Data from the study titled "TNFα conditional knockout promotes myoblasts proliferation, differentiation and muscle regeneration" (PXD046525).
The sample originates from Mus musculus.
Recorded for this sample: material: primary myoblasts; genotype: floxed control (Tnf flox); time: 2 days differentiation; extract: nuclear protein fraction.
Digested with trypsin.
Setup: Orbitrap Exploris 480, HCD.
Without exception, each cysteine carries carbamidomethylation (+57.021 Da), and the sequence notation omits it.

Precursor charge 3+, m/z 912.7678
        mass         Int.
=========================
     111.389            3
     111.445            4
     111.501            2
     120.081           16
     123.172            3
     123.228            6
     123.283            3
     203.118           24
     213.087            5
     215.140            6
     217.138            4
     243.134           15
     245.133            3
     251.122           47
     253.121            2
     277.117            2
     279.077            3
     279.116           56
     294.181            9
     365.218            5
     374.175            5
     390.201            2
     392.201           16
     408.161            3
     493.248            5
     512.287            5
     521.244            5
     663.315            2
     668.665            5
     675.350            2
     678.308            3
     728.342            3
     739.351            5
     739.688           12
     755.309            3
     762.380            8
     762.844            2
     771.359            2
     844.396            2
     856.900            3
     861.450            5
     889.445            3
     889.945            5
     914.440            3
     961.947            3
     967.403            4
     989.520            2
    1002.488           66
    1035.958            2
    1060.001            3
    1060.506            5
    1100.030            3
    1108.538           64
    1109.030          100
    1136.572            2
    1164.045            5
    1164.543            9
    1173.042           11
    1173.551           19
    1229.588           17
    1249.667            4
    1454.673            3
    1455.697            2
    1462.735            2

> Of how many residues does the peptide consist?
It contains 22 residues.

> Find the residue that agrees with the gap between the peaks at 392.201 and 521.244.
The step is 129.043; glutamate (E) has residue mass 129.043 and matches it.

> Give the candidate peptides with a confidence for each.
{"FMLEPDPECRPDIFQVSYFAFK": "very strong"}

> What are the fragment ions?
294.181	y2
365.218	y3
512.287	y4
675.350	y5
762.380	y6
861.450	y7
989.520	y8
1136.572	y9
1249.667	y10
889.445	y14++
1002.488	y16++
1060.001	y17++
1108.538	y18++
1173.042	y19++
1229.588	y20++
279.116	b2
392.201	b3
521.244	b4
1164.045	y19-H2O++
1164.543	y19-NH3++
251.122	a2
493.248	a4
213.087	int. PD
215.140	int. LE-CO
217.138	int. ML-CO
243.134	int. LE
245.133	int. ML
374.175	int. MLE
120.081	immonium F
889.945	y14++ isotope
1060.506	y17++ isotope
1109.030	y18++ isotope
1173.551	y19++ isotope

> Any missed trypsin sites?
There are none.

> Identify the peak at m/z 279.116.
Identity of m/z 279.116: b2 - the first 2 residues (FM), charge 1+.

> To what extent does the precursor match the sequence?
The deviation from the calculated m/z of 912.7661 is +1.9 ppm.

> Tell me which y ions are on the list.
y2, y3, y4, y5, y6, y7, y8, y9, y10, y14, y16, y17, y18, y19 and y20.